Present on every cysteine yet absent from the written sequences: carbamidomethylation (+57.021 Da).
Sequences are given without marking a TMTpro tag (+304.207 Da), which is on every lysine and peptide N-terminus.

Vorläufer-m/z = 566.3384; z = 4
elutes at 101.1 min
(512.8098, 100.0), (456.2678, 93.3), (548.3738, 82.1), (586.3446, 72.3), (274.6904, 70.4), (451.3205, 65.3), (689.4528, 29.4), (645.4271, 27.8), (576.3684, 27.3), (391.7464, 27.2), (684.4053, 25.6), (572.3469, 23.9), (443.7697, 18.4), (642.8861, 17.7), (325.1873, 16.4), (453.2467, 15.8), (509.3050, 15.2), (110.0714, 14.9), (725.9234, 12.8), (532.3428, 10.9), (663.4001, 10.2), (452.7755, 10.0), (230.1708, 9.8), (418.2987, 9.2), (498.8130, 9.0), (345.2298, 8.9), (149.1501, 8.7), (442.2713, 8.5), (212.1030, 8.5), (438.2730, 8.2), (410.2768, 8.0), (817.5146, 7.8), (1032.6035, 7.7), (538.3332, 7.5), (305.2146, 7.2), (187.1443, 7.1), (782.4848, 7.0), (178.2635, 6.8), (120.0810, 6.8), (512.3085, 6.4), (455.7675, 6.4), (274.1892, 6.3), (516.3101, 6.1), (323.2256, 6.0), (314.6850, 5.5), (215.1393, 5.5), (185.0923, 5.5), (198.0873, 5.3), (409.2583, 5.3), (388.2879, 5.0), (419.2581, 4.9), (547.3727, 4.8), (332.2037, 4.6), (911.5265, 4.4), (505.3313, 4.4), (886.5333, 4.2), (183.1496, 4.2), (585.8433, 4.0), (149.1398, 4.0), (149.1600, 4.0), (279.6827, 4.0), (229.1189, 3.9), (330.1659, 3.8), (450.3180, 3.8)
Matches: {"NIIHELFLTTLDPK": 0.99}
Theoretical neutral mass: 2261.3280 Da
Error: -1.6 ppm
Cleavages seen: 11 of 13
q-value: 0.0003
Protein: Acyl-coenzyme A thioesterase 9, mitochondrial (Acot9, Q9R0X4)
Protein's organism: Mus musculus
Observed mass: 2261.324 Da
Residues whose order the peaks leave open: T9-L11
Ions assigned:
* 110.0714 = imm(H)
* 120.0810 = imm(F)
* 187.1443 = LT-CO internal
* 215.1393 = LT internal
* 229.1189 = LD internal
* 274.6904 = y2^2
* 305.2146 = cleaved tag
* 330.1659 = TLD internal
* 332.2037 = y3^2
* 391.7464 = b4^2
* 419.2581 = b1
* 451.3205 = y1
* 456.2678 = b5^2
* 512.8098 = b6^2
* 532.3428 = b2
* 548.3738 = y2
* 586.3446 = b7^2
* 642.8861 = b8^2
* 645.4271 = b3
* 663.4001 = y3
* 684.4053 = b9-H2O^2
* 782.4848 = b4
* 911.5265 = b5

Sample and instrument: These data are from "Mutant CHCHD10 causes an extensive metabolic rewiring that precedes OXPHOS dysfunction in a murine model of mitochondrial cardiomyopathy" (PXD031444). The sample derives from Mus musculus. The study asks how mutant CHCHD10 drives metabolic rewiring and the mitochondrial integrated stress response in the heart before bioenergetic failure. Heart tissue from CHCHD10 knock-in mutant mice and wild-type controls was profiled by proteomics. Peptides were produced with trypsin as the protease. Peptides were fragmented with HCD and the spectra were recorded on Orbitrap Fusion Lumos.